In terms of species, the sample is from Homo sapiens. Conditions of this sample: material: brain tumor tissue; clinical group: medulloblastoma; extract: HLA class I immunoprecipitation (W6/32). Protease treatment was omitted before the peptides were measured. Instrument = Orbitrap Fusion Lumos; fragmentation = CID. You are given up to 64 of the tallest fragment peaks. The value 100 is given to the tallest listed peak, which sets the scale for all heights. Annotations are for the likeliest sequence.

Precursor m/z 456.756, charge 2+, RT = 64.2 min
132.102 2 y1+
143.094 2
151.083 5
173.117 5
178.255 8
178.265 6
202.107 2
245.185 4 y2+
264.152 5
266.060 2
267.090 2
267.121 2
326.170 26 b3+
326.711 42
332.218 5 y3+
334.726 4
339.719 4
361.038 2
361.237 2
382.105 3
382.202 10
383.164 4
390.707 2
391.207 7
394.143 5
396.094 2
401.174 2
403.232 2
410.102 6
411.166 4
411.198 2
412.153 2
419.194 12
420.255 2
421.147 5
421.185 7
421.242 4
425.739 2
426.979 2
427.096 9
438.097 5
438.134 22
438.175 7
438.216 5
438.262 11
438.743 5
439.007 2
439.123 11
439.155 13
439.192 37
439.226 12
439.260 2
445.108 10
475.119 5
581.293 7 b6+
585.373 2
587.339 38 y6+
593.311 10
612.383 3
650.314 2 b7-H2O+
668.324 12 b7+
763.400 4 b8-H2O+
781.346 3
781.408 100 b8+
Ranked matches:
* VPEPGTSLL (99%)
Modifications: none; Theoretical neutral mass: 911.4964 Da; Explained intensity: 36%; Bond coverage: 4 of 8; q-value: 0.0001; Source protein: Dihydropyrimidinase-related protein 2 (DPYSL2, Q16555); Protein's organism: Homo sapiens; Order taken from the database: V1-E3, P4-T6